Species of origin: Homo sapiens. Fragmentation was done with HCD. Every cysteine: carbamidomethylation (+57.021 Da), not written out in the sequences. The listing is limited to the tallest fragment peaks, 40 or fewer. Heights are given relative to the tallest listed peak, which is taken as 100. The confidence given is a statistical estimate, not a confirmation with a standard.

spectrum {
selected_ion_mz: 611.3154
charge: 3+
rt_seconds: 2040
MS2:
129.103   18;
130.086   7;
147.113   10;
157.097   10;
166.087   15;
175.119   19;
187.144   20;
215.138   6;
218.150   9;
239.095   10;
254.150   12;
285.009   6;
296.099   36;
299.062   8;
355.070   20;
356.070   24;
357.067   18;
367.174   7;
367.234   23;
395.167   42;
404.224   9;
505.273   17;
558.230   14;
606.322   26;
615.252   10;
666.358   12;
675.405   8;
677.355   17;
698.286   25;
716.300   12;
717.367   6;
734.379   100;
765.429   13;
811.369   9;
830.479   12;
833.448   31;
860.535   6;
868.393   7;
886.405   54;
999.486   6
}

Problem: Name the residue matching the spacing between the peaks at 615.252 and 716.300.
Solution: Difference 101.048, in line with threonine (T) (residue mass 101.048).

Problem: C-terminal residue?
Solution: The residue is arginine (R).

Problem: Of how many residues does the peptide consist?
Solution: Length: 17 residues.

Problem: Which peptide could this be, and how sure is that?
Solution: [+43.0058]-DHVYGTLGIVGATTTQR
Estimated confidence: secure, 99%

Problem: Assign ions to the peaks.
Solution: 129.103 VG-CO internal, 157.097 VG internal, 175.119 y1, 187.144 TL-CO internal, 215.138 TL internal, 296.099 b2, 367.174 a3, 395.167 b3, 404.224 y3, 505.273 y4, 558.230 b4, 606.322 y5, 615.252 b5, 677.355 y6, 698.286 b6-H2O, 716.300 b6, 734.379 y7, 811.369 b7-H2O, 833.448 y8, 868.393 b8-H2O, 886.405 b8, 999.486 b9

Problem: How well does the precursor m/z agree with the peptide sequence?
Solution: Theory gives m/z 611.3148; the error is then +1.1 ppm.

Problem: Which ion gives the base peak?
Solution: m/z 734.379 = y7; the last 7 residues (GATTTQR), charge 1+.